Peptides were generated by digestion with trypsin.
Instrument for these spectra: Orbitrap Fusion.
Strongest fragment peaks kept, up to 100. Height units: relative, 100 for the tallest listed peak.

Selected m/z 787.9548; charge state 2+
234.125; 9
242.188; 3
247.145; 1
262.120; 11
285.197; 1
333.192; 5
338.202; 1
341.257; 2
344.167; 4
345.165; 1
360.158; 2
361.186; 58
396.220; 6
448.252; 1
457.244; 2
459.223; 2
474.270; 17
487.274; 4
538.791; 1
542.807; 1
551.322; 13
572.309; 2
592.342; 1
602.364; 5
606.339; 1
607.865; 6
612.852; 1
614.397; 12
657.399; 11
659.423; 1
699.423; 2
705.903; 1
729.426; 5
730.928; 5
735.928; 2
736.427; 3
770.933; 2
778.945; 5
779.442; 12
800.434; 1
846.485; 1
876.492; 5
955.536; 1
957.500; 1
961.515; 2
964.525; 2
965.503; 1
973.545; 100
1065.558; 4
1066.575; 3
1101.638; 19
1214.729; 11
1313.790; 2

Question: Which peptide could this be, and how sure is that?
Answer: NFVLKPFDVINIR (99%)

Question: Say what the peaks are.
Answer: 973.545 y8, 361.186 b3, 1101.638 y9, 474.270 b4, 551.322 y9^2, 779.442 precursor-NH3^2, 614.397 y5, 262.120 b2, 1214.729 y10, 657.399 y11^2, 234.125 a2, 607.865 y10^2, 876.492 y7, 730.928 y12^2, 333.192 a3, 729.426 y6, 602.364 b5, 778.945 precursor-H2O^2, 487.274 y8^2, 242.188 internal LK, 699.423 b6, 459.223 internal PFDV, 1313.790 y11, 961.515 b8, 457.244 b4-NH3, 572.309 internal PFDVI, 341.257 internal VLK, 247.145 internal FV, 542.807 y9-NH3^2, 955.536 y8-H2O, 846.485 b7

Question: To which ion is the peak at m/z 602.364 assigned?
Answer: m/z 602.364 is labelled b5, which refers to the first 5 residues (NFVLK), charge 1+.

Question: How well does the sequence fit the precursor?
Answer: m/z (calc) = 787.9563; error = -1.9 ppm.